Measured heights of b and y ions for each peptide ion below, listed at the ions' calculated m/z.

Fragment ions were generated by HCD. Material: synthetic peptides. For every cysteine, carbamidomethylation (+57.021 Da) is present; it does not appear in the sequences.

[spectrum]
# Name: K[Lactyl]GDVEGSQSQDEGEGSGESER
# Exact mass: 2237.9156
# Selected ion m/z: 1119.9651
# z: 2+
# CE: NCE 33
"质荷比","相对强度","归属"
"175.119","35","y1"
"258.145","18","b2"
"373.172","100","b3"
"391.194","15","y3"
"472.240","9","b4"
"577.258","16","y5"
"664.290","12","y6"
"721.311","33","y7"
"850.354","10","y8"
"907.375","36","y9"
"1036.418","39","y10"
"1151.445","24","y11"
"1279.503","10","y12"
"1366.535","37","y13"
"1581.626","12","y15"
"1638.647","31","y16"
"1767.690","23","y17"

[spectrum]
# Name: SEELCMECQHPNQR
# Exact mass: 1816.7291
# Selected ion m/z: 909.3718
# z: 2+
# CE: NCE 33
"质荷比","相对强度","归属"
"175.119","15","y1"
"217.082","35","b2"
"303.178","4","y2"
"346.124","37","b3"
"417.220","5","y3"
"459.209","11","b4"
"514.273","100","y4"
"534.736","2","y8^2"
"600.256","4","y9^2"
"619.239","5","b5"
"651.332","29","y5"
"680.271","10","y10^2"
"736.813","6","y11^2"
"750.280","2","b6"
"779.391","8","y6"
"801.335","6","y12^2"
"879.322","5","b7"
"939.421","29","y7"
"1068.464","27","y8"
"1199.504","37","y9"
"1304.470","6","b10"
"1359.535","40","y10"
"1472.619","9","y11"
"1601.662","3","y12"

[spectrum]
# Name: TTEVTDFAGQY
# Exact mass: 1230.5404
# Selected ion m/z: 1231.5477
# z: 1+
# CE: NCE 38
"质荷比","相对强度","归属"
"182.081","12","y1"
"203.103","61","b2"
"310.140","6","y2"
"332.145","100","b3"
"367.161","6","y3"
"431.214","31","b4"
"532.261","8","b5"
"647.288","12","b6"

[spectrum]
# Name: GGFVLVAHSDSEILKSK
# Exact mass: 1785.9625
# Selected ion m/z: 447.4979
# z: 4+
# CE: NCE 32
"质荷比","相对强度","归属"
"115.050","23","b2"
"147.113","13","y1"
"234.145","66","y2"
"238.166","7","y4^2"
"262.119","49","b3"
"294.708","11","y5^2"
"361.187","8","b4"
"362.240","43","y3"
"381.872","14","y10^3"
"402.745","9","y7^2"
"405.551","21","y11^3"
"438.574","19","y12^3"
"460.258","3","y8^2"
"475.324","69","y4"
"476.268","33","y13^3"
"503.774","12","y9^2"
"509.291","6","y14^3"
"572.304","85","y10^2"
"588.408","31","y5"
"607.822","99","y11^2"
"657.357","100","y12^2"
"713.899","66","y13^2"
"717.451","6","y6"
"763.433","6","y14^2"
"804.483","13","y7"
"919.509","12","y8"
"1006.542","44","y9"
"1143.600","6","y10"
"1214.638","6","y11"

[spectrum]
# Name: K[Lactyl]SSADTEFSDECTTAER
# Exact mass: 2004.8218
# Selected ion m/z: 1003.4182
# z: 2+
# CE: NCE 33
"质荷比","相对强度","归属"
"175.119","100","y1"
"288.155","82","b2"
"304.162","31","y2"
"375.187","91","b3"
"561.251","21","b5"
"577.294","21","y5"

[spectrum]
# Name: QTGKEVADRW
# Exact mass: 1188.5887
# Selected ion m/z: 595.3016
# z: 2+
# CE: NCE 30
"质荷比","相对强度","归属"
"205.097","11","y1"
"230.114","17","b2"
"361.198","44","y2"
"452.238","17","y7^2"
"476.225","17","y3"
"480.749","22","y8^2"
"493.257","67","b9^2"
"531.272","33","y9^2"
"547.262","72","y4"
"646.331","78","y5"
"775.373","100","y6"
"903.468","11","y7"
"960.490","56","y8"
"1061.537","11","y9"

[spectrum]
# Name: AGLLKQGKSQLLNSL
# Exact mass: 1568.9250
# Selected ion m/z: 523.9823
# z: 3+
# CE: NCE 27
"质荷比","相对强度","归属"
"129.066","9","b2"
"132.102","81","y1"
"219.134","100","y2"
"242.150","58","b3"
"333.177","12","y3"
"355.234","28","b4"
"398.756","2","b8^2"
"442.272","11","b9^2"
"446.261","4","y4"
"480.280","44","y9^2"
"483.329","8","b5"
"506.301","18","b10^2"
"562.843","80","b11^2"
"608.356","2","y11^2"
"611.388","24","b6"
"619.385","79","b12^2"
"664.898","5","y12^2"
"668.409","19","b7"
"676.406","95","b13^2"
"719.922","59","b14^2"
"721.440","3","y13^2"
"749.951","5","y14^2"
"796.504","7","b8"
"883.536","19","b9"
"1011.595","1","b10"
"1124.679","2","b11"

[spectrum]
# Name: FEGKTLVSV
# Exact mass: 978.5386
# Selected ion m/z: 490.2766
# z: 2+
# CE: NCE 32
"质荷比","相对强度","归属"
"118.086","38","y1"
"205.118","100","y2"
"277.118","33","b2"
"304.187","3","y3"
"334.140","4","b3"
"338.687","1","b6^2"
"431.737","2","b8^2"
"462.235","7","b4"
"518.318","1","y5"
"563.282","10","b5"
"646.413","2","y6"
"676.366","24","b6"
"703.435","37","y7"
"775.435","20","b7"
"832.477","12","y8"
"862.467","6","b8"